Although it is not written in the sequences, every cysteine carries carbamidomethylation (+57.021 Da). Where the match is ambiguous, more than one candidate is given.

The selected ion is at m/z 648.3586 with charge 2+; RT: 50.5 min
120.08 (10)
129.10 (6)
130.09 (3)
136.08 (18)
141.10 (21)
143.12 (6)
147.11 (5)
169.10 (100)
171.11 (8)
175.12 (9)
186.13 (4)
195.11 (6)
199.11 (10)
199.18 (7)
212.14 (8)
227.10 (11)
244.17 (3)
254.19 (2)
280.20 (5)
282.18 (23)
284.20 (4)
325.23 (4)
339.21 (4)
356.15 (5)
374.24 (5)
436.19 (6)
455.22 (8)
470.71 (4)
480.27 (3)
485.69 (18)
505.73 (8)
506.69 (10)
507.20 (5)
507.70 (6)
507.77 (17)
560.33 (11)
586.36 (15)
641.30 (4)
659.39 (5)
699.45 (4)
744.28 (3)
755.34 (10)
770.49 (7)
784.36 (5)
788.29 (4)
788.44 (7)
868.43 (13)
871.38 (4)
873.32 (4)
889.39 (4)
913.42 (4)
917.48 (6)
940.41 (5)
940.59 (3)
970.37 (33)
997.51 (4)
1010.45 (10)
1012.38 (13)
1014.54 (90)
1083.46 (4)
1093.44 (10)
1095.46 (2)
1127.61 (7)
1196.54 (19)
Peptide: PAIPEEVWNIK
Match confidence: 99%
Close rivals: nothing close
Calculated mass: 1294.6921 Da
Precursor mass error: +8.1 ppm
Share of listed intensity explained: 53%
Bonds covered: 8 of 10
From protein: Serine/threonine-protein kinase B-raf (BRAF, P15056)
Organism: Homo sapiens
Observed mass: 1294.703 Da
Fragment ions: {"147.11": "y1", "374.24": "y3", "560.33": "y4", "659.39": "y5", "788.44": "y6", "917.48": "y7", "1014.54": "y8", "507.77": "y8^2+", "1127.61": "y9", "169.10": "b2", "282.18": "b3", "129.10": "y1-18", "130.09": "y1-17", "997.51": "y8-17", "141.10": "a2", "254.19": "a3", "199.11": "int PE-28", "227.10": "int PE", "356.15": "int PEE", "455.22": "int PEEV", "641.30": "int PEEVW", "755.34": "int PEEVWN"}

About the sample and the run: Sample organism: Homo sapiens. Fragmentation type: HCD.